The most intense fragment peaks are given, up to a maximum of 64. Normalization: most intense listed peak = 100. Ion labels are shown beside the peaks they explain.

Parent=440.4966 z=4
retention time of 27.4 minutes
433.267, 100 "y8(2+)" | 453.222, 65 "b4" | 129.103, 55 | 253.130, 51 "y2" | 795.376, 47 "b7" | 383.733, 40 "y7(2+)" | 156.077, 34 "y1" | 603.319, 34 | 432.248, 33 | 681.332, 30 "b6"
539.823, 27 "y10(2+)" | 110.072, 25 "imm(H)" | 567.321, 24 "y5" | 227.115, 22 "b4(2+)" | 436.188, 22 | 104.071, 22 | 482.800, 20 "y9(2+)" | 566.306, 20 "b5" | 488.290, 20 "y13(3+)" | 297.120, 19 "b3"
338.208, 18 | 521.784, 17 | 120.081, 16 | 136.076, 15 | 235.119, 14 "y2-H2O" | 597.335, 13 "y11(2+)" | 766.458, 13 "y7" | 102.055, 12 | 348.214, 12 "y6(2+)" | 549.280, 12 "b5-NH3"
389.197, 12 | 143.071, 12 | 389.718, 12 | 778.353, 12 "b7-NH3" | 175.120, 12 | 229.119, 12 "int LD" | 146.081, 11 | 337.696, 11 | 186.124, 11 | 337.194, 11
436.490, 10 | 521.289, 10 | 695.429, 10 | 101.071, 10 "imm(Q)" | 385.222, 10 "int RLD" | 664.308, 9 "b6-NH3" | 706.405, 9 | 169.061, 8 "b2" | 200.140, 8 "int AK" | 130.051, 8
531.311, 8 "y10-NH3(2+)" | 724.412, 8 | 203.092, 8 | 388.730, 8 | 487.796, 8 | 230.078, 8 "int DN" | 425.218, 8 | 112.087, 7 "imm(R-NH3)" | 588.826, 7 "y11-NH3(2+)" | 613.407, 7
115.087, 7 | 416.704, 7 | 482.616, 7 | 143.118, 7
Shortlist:
- (pyro)-QGQRLDNVVAKKSVPH - high, 99%
Monoisotopic mass: 1757.9537 Da
Precursor mass error: +2.1 ppm
Intensity explained: 61%
Bond coverage: 12 of 15
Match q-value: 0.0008
Taxon: Homo sapiens
Neutral mass: 1757.957 Da
Stretches of unproven order: Q1-G2, K12-V14

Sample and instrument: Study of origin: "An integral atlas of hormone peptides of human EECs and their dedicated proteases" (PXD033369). The sample was sourced from Homo sapiens. The sample: genotype: wild type. No protease was added before measurement. For these measurements the instrument was Orbitrap Exploris 480.